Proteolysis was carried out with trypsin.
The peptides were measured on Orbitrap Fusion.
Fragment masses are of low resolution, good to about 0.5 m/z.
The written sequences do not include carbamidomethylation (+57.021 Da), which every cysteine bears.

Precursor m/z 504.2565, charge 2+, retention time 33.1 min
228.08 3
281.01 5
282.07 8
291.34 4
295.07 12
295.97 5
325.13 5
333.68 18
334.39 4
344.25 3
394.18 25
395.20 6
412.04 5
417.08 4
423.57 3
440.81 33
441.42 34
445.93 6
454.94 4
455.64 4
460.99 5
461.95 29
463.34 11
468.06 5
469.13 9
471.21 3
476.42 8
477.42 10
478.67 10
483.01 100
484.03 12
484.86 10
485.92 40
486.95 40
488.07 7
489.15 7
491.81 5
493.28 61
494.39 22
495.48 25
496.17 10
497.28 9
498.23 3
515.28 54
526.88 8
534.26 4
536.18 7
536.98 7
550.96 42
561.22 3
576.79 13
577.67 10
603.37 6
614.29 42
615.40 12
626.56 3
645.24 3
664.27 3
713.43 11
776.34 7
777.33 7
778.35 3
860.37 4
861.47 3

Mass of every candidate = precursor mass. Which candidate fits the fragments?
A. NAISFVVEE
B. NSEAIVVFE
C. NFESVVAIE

Choice B, NSEAIVVFE.

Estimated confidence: 90%
Assigned peaks: 295.07 y2, 394.18 y3, 395.20 y3 isotope, 493.28 y4, 494.39 y4 isotope, 495.48 prec-H2O 2+, 515.28 b5, 614.29 b6, 615.40 b6 isotope, 713.43 b7, 860.37 b8